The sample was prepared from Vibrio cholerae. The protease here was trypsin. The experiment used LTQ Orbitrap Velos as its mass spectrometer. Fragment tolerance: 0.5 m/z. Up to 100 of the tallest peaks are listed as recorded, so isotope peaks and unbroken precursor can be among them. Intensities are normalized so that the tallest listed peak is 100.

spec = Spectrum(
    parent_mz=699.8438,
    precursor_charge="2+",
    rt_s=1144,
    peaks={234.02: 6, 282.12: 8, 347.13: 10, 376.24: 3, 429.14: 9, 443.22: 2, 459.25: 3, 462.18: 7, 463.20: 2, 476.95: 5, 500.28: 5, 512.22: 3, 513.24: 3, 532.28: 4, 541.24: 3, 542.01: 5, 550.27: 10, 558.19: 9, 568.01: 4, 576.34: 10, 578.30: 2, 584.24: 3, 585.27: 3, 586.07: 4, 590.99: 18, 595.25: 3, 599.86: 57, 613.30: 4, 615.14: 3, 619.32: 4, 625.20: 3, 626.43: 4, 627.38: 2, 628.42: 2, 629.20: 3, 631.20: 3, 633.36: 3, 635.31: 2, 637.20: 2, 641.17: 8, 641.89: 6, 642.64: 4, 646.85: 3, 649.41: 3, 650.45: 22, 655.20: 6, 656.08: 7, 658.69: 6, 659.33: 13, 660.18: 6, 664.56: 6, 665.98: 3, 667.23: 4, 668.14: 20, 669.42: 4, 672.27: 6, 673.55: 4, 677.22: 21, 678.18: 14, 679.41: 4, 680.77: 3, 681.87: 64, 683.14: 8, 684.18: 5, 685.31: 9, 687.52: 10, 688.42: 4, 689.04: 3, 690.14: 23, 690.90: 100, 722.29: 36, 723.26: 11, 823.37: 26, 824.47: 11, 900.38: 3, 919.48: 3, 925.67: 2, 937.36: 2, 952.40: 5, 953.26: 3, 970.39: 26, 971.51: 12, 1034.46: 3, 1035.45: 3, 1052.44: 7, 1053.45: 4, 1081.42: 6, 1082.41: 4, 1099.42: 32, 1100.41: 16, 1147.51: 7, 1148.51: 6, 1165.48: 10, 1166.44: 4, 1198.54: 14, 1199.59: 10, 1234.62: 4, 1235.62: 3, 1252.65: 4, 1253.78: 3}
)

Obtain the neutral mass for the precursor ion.
Computed: 1397.673 Da. Method: (m/z − 1.00728) × 2.

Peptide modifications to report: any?
Yes; oxidation on M5.

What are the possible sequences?
VTVEM(+15.99)TPYDLSK
ID confidence: firm, 99%
Alternatives: nothing close

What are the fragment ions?
| m/z | ion |
|---|---|
| 234.02 | y2 |
| 347.13 | y3 |
| 462.18 | y4 |
| 625.20 | y5 |
| 722.29 | y6 |
| 823.37 | y7 |
| 970.39 | y8 |
| 1099.42 | y9 |
| 550.27 | y9 2+ |
| 1198.54 | y10 |
| 599.86 | y10 2+ |
| 650.45 | y11 2+ |
| 429.14 | b4 |
| 576.34 | b5 |
| 677.22 | b6 |
| 937.36 | b8 |
| 1052.44 | b9 |
| 1165.48 | b10 |
| 1252.65 | b11 |
| 952.40 | y8-H2O |
| 1081.42 | y9-H2O |
| 282.12 | b3-H2O |
| 558.19 | b5-H2O |
| 659.33 | b6-H2O |
| 1034.46 | b9-H2O |
| 1147.51 | b10-H2O |
| 690.90 | precursor-H2O 2+ |
| 463.20 | y4 13C |
| 660.18 | b6-H2O 13C |
| 723.26 | y6 13C |
| 824.47 | y7 13C |
| 953.26 | y8-H2O 13C |
| 971.51 | y8 13C |
| 1053.45 | b9 13C |
| 1100.41 | y9 13C |
| 1148.51 | b10-H2O 13C |
| 1166.44 | b10 13C |
| 1199.59 | y10 13C |
| 1253.78 | b11 13C |

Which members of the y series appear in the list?
y2, y3, y4, y5, y6, y7, y8, y9, y10 and y11.

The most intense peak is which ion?
Assignment for m/z 690.90: precursor-H2O 2+, i.e. the whole peptide after loss of water.

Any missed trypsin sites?
None present.

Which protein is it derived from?
Translation initiation factor IF-1 (infA, P65128), residues 53 to 64.